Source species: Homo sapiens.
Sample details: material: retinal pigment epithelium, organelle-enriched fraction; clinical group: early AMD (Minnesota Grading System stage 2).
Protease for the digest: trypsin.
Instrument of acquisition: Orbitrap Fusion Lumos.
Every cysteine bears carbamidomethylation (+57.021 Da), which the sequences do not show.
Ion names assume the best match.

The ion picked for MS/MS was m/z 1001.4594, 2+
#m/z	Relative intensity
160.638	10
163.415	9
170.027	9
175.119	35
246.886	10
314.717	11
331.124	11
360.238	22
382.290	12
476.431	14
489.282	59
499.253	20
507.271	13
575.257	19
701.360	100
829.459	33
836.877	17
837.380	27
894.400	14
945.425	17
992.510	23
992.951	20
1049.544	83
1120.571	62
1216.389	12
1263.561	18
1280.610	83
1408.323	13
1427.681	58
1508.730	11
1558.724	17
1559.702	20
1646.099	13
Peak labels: y1 (175.12) | y3 (360.24) | y4 (489.28) | y6 (701.36) | y7 (829.46) | y8 (992.51) | y9 (1049.54) | y10 (1120.57) | y11 (1280.61) | y12 (1427.68) | y13 (1558.72) | y14++ (836.88) | y15++ (894.40) | b5 (575.26) | precursor-NH3++ (992.95) | y14++ 13C (837.38)
Putative peptide: ITDNMFCAGYKPDEGKR
Estimated confidence: confident
Other possibilities: -
Modified residues: only the fixed ones
Molecular formula: C85H132N24O28S2
Intensity explained: 75%
Backbone bonds with an ion: 13 of 16
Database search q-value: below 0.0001
Measured neutral mass: 2000.904 Da
Residues whose order the peaks leave open: I1-T2, P12-D13, G15-K16